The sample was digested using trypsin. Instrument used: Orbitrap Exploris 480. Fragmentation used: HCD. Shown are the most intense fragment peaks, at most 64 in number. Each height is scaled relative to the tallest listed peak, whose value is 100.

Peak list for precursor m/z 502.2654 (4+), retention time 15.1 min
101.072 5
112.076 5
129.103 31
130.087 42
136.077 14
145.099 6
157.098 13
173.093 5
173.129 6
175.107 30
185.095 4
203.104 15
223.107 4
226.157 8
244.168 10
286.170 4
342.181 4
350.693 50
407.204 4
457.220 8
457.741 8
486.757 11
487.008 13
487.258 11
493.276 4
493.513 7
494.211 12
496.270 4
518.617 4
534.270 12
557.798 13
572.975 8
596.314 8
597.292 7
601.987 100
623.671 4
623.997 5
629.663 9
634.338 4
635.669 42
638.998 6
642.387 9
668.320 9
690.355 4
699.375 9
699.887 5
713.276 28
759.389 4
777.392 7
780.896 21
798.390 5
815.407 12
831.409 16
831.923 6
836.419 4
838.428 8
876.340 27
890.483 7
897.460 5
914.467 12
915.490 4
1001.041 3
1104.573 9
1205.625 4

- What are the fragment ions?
  y2 = 244.17; y5++ = 286.17; y6++ = 350.69; y7 = 815.41; y8 = 914.47; y8++ = 457.74; y10++ = 557.80; y13++ = 699.38; y14+++ = 518.62; y15+++ = 572.98; y16+++ = 601.99; y17+++ = 635.67; b2 = 203.10; y1-H2O = 129.10; y1-NH3 = 130.09; y2-H2O = 226.16; y6-NH3++ = 342.18; b2-H2O = 185.10; a2 = 175.11; internal SYR = 407.20; internal ERGN = 457.22; imm Y = 136.08

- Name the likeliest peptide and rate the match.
    TTSYRPSVSIVDERGNPK | 0.99

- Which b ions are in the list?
  b2.

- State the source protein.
  DNA-directed RNA polymerase subunit beta' (rpoC, A0A4P6HIE3, Solidesulfovibrio carbinolicus), residues 1061 to 1078.

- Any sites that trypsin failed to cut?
  1 found, after R14.